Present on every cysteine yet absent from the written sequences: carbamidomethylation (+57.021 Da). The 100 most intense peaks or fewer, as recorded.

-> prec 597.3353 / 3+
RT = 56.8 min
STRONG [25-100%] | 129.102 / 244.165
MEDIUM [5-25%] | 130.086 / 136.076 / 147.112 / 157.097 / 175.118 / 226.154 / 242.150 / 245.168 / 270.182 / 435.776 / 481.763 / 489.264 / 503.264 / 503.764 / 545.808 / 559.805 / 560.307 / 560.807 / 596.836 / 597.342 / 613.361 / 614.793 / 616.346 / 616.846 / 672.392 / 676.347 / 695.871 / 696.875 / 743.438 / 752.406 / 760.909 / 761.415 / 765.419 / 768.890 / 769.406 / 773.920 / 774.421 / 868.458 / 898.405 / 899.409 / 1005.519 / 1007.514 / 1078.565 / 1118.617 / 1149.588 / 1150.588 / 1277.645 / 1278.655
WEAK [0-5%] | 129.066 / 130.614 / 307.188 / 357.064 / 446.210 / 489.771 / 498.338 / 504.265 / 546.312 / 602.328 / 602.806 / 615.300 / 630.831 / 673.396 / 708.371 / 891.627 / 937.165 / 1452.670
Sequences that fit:
1. GVIQAAGRDHIIISDPK - 99%
PTMs: none | Elemental formula: C78H132N24O24 | Calculated monoisotopic mass: 1788.9846 Da | Intensity explained: 61% | From protein: Spore coat protein GerQ (BATR1942_16855, A0ABM5M289) | Location: 132-148 | Stretches of unproven order: G1-V2, A5-D9, I13-D15
Assignments: y_1 147.112, y_2 244.165, y_6 672.392, y_13^2 696.875, y_14^2 760.909, b_2 157.097, b_3 270.182, b_9 868.458, b_10 1005.519, b_10^2 503.264, b_11 1118.617, b_11^2 559.805, b_12^2 616.346, b_15^2 773.920, y_1-NH3 130.086, y_2-H2O 226.154, y_11-H2O^2 616.846, y_14-NH3^2 752.406, a_2 129.102, internal-AG 129.066, internal-IQ 242.150, y_2 M+1 245.168, b_10^2 M+1 503.764, b_10^2 M+2 504.265, b_11^2 M+1 560.307, b_11^2 M+2 560.807, y_6 M+1 673.396, y_14^2 M+1 761.415, b_15^2 M+1 774.421

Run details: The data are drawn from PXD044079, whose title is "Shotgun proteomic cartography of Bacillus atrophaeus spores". The sample under study is from Bacillus atrophaeus ATCC 9372. The sample: strain: ATCC 9372; material: spores; extract: SDS-PAGE single band, trypsin digest. enzyme=trypsin. For these measurements the instrument was Q Exactive HF.